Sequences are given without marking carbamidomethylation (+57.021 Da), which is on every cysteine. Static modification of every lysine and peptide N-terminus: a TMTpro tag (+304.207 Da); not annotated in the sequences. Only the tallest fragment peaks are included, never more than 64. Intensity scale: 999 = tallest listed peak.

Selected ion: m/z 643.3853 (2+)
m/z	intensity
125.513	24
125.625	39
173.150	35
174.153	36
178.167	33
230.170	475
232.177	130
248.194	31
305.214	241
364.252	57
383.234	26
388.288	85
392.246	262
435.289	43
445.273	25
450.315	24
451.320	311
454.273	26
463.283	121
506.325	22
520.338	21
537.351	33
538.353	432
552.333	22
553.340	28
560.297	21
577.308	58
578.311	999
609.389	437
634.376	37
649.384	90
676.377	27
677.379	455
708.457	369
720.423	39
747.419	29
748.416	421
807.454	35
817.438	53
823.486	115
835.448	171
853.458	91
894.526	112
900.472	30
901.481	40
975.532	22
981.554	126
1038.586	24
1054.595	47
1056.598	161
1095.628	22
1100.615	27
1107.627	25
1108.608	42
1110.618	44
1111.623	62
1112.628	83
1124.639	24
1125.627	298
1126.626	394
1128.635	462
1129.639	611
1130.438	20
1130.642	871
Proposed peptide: SADVASK
Probability: 0.99
Other possibilities: none
Calculated mass: 1284.7535 Da
Mass error: +2.0 ppm
Share of listed intensity explained: 51%
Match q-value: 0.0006
Assigned peaks: 305.214 -> cleaved tag, 364.252 -> a1, 392.246 -> b1, 435.289 -> a2, 445.273 -> b2-H2O, 451.320 -> y1, 463.283 -> b2, 520.338 -> y2-H2O, 538.353 -> y2, 560.297 -> b3-H2O, 578.311 -> b3, 609.389 -> y3, 634.376 -> parent-H2O++, 649.384 -> a4, 677.379 -> b4, 708.457 -> y4, 720.423 -> a5, 748.416 -> b5, 807.454 -> a6, 817.438 -> b6-H2O, 823.486 -> y5, 835.448 -> b6, 894.526 -> y6

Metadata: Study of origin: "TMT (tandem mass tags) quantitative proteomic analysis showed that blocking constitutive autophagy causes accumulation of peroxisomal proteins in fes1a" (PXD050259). The sample derives from Arabidopsis thaliana. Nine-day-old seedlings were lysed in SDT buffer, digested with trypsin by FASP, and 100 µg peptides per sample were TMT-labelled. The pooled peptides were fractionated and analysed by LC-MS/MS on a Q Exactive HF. Proteolysis: trypsin. The instrument in this experiment was Q Exactive HF; ions were fragmented by HCD.